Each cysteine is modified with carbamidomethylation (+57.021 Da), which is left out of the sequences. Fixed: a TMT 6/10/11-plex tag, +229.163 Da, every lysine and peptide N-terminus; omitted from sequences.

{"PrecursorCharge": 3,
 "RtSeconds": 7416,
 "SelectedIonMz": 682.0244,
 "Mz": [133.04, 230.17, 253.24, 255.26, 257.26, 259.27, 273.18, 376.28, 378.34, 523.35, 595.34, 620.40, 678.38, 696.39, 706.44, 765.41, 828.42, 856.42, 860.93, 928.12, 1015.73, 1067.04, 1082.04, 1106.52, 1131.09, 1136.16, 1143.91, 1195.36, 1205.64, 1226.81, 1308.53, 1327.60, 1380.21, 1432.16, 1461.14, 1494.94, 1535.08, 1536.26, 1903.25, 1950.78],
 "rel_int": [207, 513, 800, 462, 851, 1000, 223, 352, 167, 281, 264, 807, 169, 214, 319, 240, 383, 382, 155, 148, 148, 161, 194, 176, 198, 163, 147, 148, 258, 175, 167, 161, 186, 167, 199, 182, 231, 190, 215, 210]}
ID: HIDTCLPQDDPFK (confident, 99%)
Elemental formula: C85[13C]8H144N20[15N]2O27S; Bonds covered: 6 of 12; Order not shown by the fragments: H1-D3, L6-D10
Annotation:
y1	376.28
y2	523.35
y3	620.40
b3	595.34
b4	696.39
b5	856.42
b4-H2O	678.38
a5	828.42
imm(C(cam))	133.04
whole tag	230.17

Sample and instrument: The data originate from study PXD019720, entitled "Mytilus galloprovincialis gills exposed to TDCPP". The sample was obtained from Mytilus galloprovincialis. The sample: run type: fraction series; material: gills; mixed conditions: control, solvent control (acetone) and TDCPP 10 µg/L at 7 and 28 days; extract: high pH reversed-phase peptide fraction; fraction: fraction 3. Cleavage enzyme: trypsin. Analysis was carried out on LTQ Orbitrap Elite.